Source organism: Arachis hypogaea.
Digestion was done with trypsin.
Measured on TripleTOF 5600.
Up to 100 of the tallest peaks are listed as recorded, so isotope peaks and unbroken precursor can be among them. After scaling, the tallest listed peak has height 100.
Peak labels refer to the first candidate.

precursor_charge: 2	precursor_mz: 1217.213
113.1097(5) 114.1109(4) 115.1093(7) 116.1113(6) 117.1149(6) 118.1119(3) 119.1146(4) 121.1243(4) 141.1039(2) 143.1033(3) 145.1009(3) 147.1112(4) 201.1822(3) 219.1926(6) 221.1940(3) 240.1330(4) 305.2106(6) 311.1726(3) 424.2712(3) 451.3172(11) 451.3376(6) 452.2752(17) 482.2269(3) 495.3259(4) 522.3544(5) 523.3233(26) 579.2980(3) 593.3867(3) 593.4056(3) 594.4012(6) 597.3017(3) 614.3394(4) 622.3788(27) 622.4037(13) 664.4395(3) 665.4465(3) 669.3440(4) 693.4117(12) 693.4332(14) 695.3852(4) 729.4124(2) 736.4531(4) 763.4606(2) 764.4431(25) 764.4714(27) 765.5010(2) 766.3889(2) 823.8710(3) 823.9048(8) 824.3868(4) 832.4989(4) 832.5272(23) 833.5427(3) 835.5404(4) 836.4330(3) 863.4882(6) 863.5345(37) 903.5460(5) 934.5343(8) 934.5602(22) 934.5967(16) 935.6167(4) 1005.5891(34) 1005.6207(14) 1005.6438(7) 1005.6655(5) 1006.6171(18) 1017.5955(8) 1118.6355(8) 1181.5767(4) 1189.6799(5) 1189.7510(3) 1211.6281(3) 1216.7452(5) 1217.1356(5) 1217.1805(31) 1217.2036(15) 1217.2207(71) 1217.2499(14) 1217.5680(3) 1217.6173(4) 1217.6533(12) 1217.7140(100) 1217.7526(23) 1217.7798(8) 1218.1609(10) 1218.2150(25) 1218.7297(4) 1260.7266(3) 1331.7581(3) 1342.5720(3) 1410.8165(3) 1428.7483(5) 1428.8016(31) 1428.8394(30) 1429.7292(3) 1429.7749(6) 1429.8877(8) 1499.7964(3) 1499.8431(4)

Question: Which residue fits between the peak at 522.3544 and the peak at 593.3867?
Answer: The two peaks differ by 71.0323; this matches alanine (A), residue mass 71.0371.

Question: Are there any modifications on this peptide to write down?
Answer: Yes, it is modified: an iTRAQ 8-plex tag on the N-terminus and an iTRAQ 8-plex tag on K22.

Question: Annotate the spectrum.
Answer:
mz,ion
113.1097,tag reporter
114.1109,tag reporter
115.1093,tag reporter
116.1113,tag reporter
117.1149,tag reporter
118.1119,tag reporter
119.1146,tag reporter
240.1330,int. AAP
305.2106,tag ion
311.1726,int. AAPA
451.3172,y1+
452.2752,b1+
495.3259,a2+
522.3544,y2+
523.3233,b2+
593.3867,y3+
594.4012,a3+
622.3788,b3+
664.4395,y4+
693.4332,b4+
764.4714,b5+
832.5272,y6+
863.5345,b6+
903.5460,y7+
934.5602,b7+
1005.5891,b8+
1017.5955,y9+
1118.6355,y10+
1189.6799,y11+
1217.2036,precursor++
1260.7266,y12+
1331.7581,y13+
1410.8165,y14-H2O+
1428.8016,y14+
1499.8431,y15+

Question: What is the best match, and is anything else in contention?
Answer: [iTRAQ8plex]-FAVAAVAAPAAATGGAPAAAAK[iTRAQ8plex], probability 99%

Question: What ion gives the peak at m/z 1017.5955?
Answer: The peak at m/z 1017.5955 is assigned to y9+, which represents the last 9 residues (GGAPAAAAK), charge 1+.

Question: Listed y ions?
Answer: y1, y2, y3, y4, y6, y7, y9, y10, y11, y12, y13, y14 and y15.

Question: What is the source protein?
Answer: 60S acidic ribosomal protein P0 (Ahy_B06g085769, A0A444YVI6), residues 278 to 299.

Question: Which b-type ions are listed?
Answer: b1, b2, b3, b4, b5, b6, b7 and b8.